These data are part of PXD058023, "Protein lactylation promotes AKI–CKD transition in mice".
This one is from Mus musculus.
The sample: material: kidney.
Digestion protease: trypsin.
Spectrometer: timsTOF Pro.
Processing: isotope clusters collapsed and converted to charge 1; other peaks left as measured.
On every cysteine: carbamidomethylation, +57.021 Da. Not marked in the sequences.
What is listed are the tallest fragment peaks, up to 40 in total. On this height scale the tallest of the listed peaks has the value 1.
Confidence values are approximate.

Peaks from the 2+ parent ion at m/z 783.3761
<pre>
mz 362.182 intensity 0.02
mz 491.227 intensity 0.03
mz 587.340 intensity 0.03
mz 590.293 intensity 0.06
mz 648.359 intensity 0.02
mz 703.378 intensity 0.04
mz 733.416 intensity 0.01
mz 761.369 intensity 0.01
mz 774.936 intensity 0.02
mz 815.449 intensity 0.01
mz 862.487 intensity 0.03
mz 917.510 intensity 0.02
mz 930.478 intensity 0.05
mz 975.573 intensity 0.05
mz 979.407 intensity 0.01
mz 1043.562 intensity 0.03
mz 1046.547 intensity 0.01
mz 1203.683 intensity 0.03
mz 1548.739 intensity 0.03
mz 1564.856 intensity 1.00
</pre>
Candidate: FDMELDDLPK(+86.04)EK [30%]; else FDMELDDLPKEK(+86.04) [10%]
The doubt is over which residue is modified.
Assignments, assuming the first:
  587.340 y4
  815.449 y6
  930.478 y7
  1043.562 y8
  979.407 b8